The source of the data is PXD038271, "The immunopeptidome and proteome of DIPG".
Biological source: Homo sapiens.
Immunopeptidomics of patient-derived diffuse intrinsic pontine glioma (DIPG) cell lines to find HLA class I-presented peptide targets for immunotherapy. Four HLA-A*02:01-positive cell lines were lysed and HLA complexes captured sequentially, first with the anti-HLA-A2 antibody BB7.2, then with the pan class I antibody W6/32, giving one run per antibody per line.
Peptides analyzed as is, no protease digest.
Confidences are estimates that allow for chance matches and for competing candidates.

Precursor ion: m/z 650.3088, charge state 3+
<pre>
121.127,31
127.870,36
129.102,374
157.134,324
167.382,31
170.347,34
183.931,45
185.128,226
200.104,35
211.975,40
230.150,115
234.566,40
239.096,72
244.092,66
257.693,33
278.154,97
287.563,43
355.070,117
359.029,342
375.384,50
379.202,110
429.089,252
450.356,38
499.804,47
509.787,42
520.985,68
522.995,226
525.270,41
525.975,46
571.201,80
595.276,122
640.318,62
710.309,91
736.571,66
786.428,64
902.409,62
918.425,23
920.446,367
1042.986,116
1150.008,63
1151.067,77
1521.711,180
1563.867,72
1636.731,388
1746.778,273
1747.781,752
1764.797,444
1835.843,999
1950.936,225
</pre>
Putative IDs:
#1 IAQDNETEKPIDSETKM: very strong, 99%
Modifications: none | Molecular formula: C80H133N21O33S | Error: -2.5 ppm | Intensity explained: 61% | From protein: Excitatory amino acid transporter 1 (SLC1A3, P43003) | Organism: Homo sapiens | Measured neutral mass: 1947.905 Da | Residues the ladder does not order: N5-K9, P10-I11, S13-E14, K16-M17
Fragment matches: a2 157.134, b2 185.128, internal AQ 200.104, internal TK 230.150, internal QD 244.092, y2 278.154, y3 379.202, y5 595.276, y6 710.309, y16++ 918.425, y8 920.446, y13 1521.711, y14 1636.731, y15-H2O 1746.778, y15-NH3 1747.781, y15 1764.797, y16 1835.843